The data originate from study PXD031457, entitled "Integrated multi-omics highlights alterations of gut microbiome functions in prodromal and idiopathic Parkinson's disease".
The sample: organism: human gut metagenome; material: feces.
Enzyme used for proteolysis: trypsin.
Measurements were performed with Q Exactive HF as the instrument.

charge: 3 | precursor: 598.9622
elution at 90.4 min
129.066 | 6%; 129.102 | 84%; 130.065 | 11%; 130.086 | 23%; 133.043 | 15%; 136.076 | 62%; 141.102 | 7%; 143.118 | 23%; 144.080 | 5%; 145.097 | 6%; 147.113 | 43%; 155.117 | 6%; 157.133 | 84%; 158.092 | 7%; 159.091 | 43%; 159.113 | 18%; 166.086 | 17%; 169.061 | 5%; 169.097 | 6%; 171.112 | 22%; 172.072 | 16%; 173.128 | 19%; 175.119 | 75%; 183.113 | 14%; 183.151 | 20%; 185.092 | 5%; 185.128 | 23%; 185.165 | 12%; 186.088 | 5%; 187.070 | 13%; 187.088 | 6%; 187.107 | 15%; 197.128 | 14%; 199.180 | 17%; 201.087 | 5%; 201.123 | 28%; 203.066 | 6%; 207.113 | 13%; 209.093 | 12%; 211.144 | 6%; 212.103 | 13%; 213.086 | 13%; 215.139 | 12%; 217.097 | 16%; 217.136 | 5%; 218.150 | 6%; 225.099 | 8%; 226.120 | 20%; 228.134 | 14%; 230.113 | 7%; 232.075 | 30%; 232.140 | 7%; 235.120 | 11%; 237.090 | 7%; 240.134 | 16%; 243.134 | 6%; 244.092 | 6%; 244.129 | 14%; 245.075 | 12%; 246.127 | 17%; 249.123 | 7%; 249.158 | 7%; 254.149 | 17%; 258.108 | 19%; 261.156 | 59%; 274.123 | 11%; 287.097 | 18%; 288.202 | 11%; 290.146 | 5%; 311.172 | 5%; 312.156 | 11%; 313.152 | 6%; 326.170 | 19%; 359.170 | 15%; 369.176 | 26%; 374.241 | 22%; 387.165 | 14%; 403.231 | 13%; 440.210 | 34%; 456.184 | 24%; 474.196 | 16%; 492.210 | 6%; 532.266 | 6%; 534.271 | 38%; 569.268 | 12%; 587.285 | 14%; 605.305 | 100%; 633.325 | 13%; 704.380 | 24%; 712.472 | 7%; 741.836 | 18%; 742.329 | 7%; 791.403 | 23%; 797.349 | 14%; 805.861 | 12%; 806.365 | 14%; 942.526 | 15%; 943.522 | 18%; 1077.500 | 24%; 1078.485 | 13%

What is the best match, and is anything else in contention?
{"EGAFSLIGGGDSVAC[+57.0215]INK": 0.99}

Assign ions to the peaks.
605.305 is y5, 129.102 is y1-H2O, 261.156 is y2, 147.113 is y1, 534.271 is y4, 1077.500 is y11, 704.380 is y6, 791.403 is y7, 130.086 is y1-NH3, 374.241 is y3, 258.108 is b3, 287.097 is int. GGGD, 172.072 is int. GGG, 474.196 is b5-H2O, 133.043 is Imm-C(cam), 228.134 is int. IGG, 387.165 is b4-H2O, 244.129 is y2-NH3, 587.285 is b6-H2O, 187.070 is b2, 230.113 is a3, 492.210 is b5, 169.061 is b2-H2O

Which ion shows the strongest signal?
m/z 605.305, ion y5, the last 5 residues (ACINK), charge 1+.

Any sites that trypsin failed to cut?
The peptide contains none.

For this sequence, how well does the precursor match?
Computed m/z 598.9612, giving +1.7 ppm error.